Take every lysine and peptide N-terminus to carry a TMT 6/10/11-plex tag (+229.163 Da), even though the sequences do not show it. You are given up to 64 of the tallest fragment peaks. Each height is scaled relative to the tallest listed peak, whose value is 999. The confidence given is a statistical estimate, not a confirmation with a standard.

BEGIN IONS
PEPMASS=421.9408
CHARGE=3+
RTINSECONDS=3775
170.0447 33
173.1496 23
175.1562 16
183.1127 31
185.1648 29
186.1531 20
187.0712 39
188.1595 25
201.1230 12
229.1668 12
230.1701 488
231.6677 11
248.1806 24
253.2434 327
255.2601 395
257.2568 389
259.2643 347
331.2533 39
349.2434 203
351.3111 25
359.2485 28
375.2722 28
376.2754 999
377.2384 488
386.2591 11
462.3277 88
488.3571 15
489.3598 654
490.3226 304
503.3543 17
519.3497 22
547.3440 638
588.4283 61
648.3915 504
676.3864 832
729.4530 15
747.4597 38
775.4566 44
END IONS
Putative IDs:
- FLGEVLK 0.99
Modified residues: only the fixed ones
Calculated mass: 1262.8004 Da
Precursor mass error: +0.1 ppm
Matched intensity: 75%
Protein match: Cupin type-1 domain-containing protein (KIW84_032049, A0A9D4XTC5)
Neutral mass: 1262.801 Da
Order not fixed by the main ion series: none
Annotated peaks:
187.0712 → internal-GE
230.1701 → whole tag
349.2434 → a1
359.2485 → y1-NH3
376.2754 → y1
377.2384 → b1
462.3277 → a2
489.3598 → y2
490.3226 → b2
519.3497 → a3
547.3440 → b3
588.4283 → y3
648.3915 → a4
676.3864 → b4
747.4597 → a5
775.4566 → b5

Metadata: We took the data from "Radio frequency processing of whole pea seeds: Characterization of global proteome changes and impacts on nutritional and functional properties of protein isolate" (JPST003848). Species: Lathyrus oleraceus subsp. oleraceus. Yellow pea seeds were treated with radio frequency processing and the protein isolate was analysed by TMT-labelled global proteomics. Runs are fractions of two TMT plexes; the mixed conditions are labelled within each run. Experimental condition: material: seed protein isolate. Protease: trypsin. Instrument used: Q Exactive.